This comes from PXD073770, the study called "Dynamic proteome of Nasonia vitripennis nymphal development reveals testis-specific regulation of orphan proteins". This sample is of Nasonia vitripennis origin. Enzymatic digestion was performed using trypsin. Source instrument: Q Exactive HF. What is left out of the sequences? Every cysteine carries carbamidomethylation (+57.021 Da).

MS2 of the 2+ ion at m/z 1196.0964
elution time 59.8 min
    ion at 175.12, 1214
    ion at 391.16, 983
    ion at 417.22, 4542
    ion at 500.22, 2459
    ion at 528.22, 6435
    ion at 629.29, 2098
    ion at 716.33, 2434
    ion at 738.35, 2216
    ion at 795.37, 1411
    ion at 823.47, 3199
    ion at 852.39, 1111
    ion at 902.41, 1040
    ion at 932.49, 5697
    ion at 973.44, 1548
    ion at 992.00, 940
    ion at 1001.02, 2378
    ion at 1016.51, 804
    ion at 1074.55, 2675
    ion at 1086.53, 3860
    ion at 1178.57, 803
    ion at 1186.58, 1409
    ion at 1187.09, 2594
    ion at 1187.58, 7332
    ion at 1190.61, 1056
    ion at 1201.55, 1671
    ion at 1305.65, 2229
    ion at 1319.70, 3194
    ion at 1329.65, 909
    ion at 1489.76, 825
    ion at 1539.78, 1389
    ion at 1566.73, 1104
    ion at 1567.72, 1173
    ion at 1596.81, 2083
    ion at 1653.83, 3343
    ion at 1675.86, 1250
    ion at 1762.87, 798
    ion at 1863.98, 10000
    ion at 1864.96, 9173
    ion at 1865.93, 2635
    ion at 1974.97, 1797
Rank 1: NEFHPIGGPIKDIAWSPDNQR
Probability correct: 99%
Chemical formula: C107H159N31O32
Calculated monoisotopic mass: 2390.1767 Da
Cleavages seen: 15 of 20
Measured neutral mass: 2390.178 Da
Annotation: 175.12 y_1 +R, 417.22 y_3 +NQ, 629.29 y_5 +PD, 716.33 y_6 +S, 902.41 y_7 +W, 973.44 y_8 +A, 1086.53 y_9 +I, 1201.55 y_10 +D, 1329.65 y_11 +K, 1539.78 y_13 +PI, 1596.81 y_14 +G, 1653.83 y_15 +G, 1863.98 y_17 +PI, 932.49 y_17(2+), 1001.02 y_18(2+) +H, 1074.55 y_19(2+) +F, 391.16 b_3 +NEF, 528.22 b_4 +H, 738.35 b_6 +PI, 795.37 b_7 +G, 852.39 b_8 +G, 1190.61 b_11 +PIK, 1305.65 b_12 +D, 1489.76 b_14 +IA, 1675.86 b_15 +W, 1762.87 b_16 +S, 1974.97 b_18 +PD, 992.00 y_18-H2O(2+), 500.22 a_4, 1187.09 p-H2O(2+), 1187.58 p-NH3(2+)